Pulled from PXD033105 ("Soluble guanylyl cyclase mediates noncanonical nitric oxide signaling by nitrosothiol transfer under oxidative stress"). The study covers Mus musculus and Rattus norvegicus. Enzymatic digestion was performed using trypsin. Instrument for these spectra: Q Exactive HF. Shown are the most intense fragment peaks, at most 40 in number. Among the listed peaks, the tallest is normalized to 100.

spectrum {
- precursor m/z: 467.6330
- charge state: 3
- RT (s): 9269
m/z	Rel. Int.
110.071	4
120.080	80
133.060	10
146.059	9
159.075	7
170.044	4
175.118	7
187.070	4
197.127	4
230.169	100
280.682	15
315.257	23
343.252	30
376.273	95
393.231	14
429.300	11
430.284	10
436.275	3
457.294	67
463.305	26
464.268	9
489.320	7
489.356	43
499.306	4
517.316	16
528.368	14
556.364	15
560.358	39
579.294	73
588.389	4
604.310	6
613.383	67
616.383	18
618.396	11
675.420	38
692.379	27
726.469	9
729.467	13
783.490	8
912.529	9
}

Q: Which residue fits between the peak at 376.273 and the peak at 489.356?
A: A gap of 113.083 fits leucine or isoleucine (L/I), residue mass 113.084.

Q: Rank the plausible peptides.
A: (tmt)-INVGIGEIK(tmt)
Confidence: very high

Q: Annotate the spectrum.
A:
159.075 GE-CO internal
187.070 GE internal
230.169 intact tag
315.257 a1
343.252 b1
376.273 y1
429.300 a2
457.294 b2
489.356 y2
528.368 a3
556.364 b3
613.383 b4
618.396 y3
675.420 y4
726.469 b5
783.490 b6
912.529 b7

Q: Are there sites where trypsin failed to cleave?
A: No missed cleavages.

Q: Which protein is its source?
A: Protein wntless homolog (Wls, Q6DID7, Mus musculus), residues 209 to 217; it is shared, with other genes numbering 1.